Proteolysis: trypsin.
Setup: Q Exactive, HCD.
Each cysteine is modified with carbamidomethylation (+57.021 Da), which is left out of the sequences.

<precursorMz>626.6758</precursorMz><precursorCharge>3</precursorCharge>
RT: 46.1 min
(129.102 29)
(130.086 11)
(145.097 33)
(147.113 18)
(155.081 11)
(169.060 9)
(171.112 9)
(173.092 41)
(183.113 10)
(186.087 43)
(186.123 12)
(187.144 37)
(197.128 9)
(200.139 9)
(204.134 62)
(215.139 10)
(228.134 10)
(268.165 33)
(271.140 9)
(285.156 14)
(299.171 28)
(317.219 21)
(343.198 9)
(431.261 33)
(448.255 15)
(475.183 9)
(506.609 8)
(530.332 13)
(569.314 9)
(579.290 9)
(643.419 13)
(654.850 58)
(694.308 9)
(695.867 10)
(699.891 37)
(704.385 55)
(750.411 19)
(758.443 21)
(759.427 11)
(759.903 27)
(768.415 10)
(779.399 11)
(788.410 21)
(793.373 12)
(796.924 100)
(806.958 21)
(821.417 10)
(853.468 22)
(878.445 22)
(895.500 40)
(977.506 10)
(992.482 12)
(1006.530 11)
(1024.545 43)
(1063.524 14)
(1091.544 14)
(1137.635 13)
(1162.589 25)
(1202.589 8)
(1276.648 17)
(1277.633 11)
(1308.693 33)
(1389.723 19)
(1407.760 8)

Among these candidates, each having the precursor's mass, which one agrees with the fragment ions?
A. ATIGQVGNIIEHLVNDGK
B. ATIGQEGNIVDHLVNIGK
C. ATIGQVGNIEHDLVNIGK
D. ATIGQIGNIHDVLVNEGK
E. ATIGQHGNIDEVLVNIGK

C, sequence ATIGQVGNIEHDLVNIGK. b and y ions with a match: 14 for A, 15 for B, 21 for C, 10 for D and 13 for E.

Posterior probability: 0.99
Identified fragments: y1-H2O 129.102 | y1-NH3 130.086 | a2 145.097 | y1 147.113 | b2-H2O 155.081 | int(IG) 171.112 | b2 173.092 | int(GQ) 186.087 | y2-H2O 186.123 | int(TI-CO) 187.144 | int(TI-H2O) 197.128 | int(QV-CO) 200.139 | y2 204.134 | int(TI) 215.139 | int(QV) 228.134 | b3-H2O 268.165 | int(VGN) 271.140 | int(GQV) 285.156 | int(IGQ) 299.171 | y3 317.219 | b4 343.198 | y4 431.261 | y8²⁺ 448.255 | y5 530.332 | y10²⁺ 569.314 | y6 643.419 | y12²⁺ 654.850 | y13-NH3²⁺ 695.867 | y13²⁺ 704.385 | y7 758.443 | y14-NH3²⁺ 759.903 | y14²⁺ 768.415 | y15-NH3²⁺ 788.410 | y15²⁺ 796.924 | y16²⁺ 853.468 | y8 895.500 | y9-H2O 1006.530 | y9 1024.545 | y10 1137.635 | y12 1308.693 | y13 1407.760